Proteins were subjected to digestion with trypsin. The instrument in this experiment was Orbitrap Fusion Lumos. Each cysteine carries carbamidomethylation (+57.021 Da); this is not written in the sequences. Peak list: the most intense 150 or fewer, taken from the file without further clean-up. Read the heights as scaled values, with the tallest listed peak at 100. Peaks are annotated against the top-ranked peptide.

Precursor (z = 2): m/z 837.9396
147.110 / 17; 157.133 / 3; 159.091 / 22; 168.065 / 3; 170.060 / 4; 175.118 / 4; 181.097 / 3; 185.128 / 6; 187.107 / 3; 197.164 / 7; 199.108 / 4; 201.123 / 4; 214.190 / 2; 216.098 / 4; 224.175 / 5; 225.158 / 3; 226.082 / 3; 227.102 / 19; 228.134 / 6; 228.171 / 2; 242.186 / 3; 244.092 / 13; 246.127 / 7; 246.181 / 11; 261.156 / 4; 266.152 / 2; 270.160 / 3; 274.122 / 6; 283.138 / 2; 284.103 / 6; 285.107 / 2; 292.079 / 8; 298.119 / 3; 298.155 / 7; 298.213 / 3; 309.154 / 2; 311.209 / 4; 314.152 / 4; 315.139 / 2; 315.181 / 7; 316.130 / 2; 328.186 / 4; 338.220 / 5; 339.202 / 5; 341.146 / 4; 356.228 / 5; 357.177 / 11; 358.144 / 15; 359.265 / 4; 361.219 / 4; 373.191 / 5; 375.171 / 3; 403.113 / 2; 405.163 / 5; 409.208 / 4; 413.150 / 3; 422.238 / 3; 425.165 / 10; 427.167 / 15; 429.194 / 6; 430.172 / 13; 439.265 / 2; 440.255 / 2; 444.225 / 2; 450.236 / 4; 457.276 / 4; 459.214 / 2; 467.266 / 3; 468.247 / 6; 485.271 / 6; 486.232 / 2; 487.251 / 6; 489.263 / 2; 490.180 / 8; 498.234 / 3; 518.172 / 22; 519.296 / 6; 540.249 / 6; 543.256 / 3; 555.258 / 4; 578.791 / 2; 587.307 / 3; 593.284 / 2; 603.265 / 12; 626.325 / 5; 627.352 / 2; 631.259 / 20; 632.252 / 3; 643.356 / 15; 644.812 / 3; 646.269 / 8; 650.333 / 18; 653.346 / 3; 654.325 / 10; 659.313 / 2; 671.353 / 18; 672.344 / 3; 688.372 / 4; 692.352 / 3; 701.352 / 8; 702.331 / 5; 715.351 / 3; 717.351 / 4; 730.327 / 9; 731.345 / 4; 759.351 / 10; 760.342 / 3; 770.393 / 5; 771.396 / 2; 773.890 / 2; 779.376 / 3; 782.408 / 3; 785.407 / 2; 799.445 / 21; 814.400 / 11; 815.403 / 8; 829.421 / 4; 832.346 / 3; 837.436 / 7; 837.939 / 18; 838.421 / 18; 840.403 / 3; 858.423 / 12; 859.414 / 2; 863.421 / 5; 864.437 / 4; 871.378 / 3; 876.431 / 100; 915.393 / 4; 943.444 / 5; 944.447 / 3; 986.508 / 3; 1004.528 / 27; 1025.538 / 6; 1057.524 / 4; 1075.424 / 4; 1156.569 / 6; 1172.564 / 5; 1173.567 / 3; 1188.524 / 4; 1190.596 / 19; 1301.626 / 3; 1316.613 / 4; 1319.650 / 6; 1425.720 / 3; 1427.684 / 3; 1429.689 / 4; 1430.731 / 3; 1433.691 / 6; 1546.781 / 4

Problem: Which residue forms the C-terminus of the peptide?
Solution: It is lysine (K).

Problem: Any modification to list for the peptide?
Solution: No modification to report.

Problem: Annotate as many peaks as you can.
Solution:
  147.110 y1 +K
  246.181 y2 +V
  359.265 y3 +L
  519.296 y4 +C
  650.333 y5 +M
  779.376 y6 +E
  876.431 y7 +P
  1004.528 y8 +K
  1190.596 y9 +W
  1319.650 y10 +E
  1433.691 y11 +N
  717.351 y11^2
  1546.781 y12 +L
  773.890 y12^2
  242.186 b2 +KL
  356.228 b3 +N
  485.271 b4 +E
  671.353 b5 +W
  799.445 b6 +K
  1025.538 b8 +PE
  1156.569 b9 +M
  578.791 b9^2
  1316.613 b10 +C
  1429.689 b11 +L
  715.351 b11^2
  228.171 y2-18
  858.423 y7-18
  859.414 y7-17
  986.508 y8-18
  1301.626 y10-18
  224.175 b2-18
  225.158 b2-17
  338.220 b3-18
  339.202 b3-17
  467.266 b4-18
  468.247 b4-17
  653.346 b5-18
  654.325 b5-17
  782.408 b6-17
  214.190 a2
  457.276 a4
  643.356 a5
  829.421 precursor-17^2
  837.939 precursor^2
  199.108 internal-PE-28
  216.098 internal-NE-28
  226.082 internal-NE-18
  227.102 internal-PE
  228.134 internal-LN
  244.092 internal-NE
  246.127 internal-CL-28
  274.122 internal-CL
  292.079 internal-MC
  298.119 internal-EW-18
  315.181 internal-WK
  316.130 internal-EW
  357.177 internal-LNE
  358.144 internal-PEM
  373.191 internal-CLV
  405.163 internal-MCL
  430.172 internal-NEW
  444.225 internal-EWK
  518.172 internal-PEMC
  543.256 internal-LNEW
  631.259 internal-PEMCL
  730.327 internal-PEMCLV
  159.091 immonium W

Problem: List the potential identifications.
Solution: {"KLNEWKPEMCLVK": 0.99}

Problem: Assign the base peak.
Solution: The identity of the m/z 876.431 peak is y7: the last 7 residues (PEMCLVK), charge 1+.

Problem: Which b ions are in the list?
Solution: b2, b3, b4, b5, b6, b8, b9, b10 and b11.

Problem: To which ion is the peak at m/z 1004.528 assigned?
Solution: m/z 1004.528 is y8: the last 8 residues (KPEMCLVK), charge 1+.

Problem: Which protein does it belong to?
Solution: Uncharacterized protein (g.21967, A0A1B6GLW6, Cuerna arida), residues 416 to 428.